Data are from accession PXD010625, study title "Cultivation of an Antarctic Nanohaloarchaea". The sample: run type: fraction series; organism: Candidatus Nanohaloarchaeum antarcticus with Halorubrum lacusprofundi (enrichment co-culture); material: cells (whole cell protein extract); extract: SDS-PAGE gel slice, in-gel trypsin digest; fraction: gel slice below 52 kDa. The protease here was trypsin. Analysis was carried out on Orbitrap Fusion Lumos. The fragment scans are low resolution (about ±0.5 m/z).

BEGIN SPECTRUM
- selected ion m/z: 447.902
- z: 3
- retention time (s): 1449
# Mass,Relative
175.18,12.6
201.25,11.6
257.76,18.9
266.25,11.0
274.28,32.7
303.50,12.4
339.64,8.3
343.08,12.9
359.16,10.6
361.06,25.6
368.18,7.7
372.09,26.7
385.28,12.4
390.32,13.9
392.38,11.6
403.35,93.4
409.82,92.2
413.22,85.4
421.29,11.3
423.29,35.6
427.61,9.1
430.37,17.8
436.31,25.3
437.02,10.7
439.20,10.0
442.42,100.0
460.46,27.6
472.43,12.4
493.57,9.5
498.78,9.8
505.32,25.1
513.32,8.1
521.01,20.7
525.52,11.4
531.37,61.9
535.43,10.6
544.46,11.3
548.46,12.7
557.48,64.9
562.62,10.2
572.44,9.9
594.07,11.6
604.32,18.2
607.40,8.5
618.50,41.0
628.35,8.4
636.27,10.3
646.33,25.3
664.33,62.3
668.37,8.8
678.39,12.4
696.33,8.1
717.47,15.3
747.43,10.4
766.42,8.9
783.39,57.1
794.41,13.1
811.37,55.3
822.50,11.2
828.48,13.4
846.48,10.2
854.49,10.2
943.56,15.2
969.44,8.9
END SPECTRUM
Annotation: y1 at 175.18; y2 at 274.28; y3 at 403.35; y4 at 531.37; y4²⁺ at 266.25; y5 at 678.39; y6²⁺ at 368.18; y7 at 822.50; y8²⁺ at 460.46; y9²⁺ at 557.48; y10³⁺ at 409.82; b3 at 423.29; b5 at 607.40; b6 at 664.33; b7 at 811.37; y3-H2O at 385.28; b6-H2O at 646.33; a2 at 201.25
Possible identities:
* DLH[+57.0215]PSGFKEVR 0.80
* [+57.0215]-DLHPSGFKEVR 0.10
These differ only in where the modification sits.